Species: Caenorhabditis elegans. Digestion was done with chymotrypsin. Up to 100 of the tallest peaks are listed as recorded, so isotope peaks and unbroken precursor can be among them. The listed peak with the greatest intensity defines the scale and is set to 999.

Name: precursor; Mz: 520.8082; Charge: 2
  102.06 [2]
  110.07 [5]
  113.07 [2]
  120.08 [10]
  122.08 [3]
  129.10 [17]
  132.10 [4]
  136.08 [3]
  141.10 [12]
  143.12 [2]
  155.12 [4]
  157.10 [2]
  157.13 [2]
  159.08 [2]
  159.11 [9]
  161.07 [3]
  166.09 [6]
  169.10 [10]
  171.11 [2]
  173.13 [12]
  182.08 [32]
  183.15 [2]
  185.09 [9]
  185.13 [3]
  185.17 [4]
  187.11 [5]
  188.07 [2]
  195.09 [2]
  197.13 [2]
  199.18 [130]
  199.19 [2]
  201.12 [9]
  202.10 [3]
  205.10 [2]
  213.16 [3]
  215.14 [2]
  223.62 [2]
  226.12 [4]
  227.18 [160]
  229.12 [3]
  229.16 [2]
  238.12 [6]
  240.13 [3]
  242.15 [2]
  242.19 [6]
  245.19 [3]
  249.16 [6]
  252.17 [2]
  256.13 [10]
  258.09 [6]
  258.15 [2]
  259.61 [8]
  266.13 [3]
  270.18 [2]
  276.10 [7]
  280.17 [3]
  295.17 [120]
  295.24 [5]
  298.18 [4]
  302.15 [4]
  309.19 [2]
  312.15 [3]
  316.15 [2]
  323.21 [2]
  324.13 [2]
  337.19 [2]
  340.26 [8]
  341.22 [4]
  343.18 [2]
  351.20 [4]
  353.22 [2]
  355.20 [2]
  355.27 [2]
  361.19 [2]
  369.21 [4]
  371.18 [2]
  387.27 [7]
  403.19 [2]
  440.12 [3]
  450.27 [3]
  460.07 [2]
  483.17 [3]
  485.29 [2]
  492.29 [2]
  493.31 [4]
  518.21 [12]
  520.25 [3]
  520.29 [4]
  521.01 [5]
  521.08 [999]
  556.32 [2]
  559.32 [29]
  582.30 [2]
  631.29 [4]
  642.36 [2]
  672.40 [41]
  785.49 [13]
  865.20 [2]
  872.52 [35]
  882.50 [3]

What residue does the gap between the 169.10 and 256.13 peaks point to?
The interval measures 87.03 and matches serine (S), residue mass 87.03.

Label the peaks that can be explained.
- y1, 132.10
- a2, 141.10
- b2, 169.10
- y2-H2O, 213.16
- b3-H2O, 238.12
- b3, 256.13
- y5++, 280.17
- a4, 341.22
- b4-H2O, 351.20
- b4, 369.21
- y3, 387.27
- y9++, 485.29
- y5, 559.32
- y6, 672.40
- y7, 785.49
- y8, 872.52

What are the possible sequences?
APSIIGDRVL
Conf.: 0.99

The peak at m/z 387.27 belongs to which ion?
Ion y3 is the peak at m/z 387.27: the last 3 residues (RVL), charge 1+.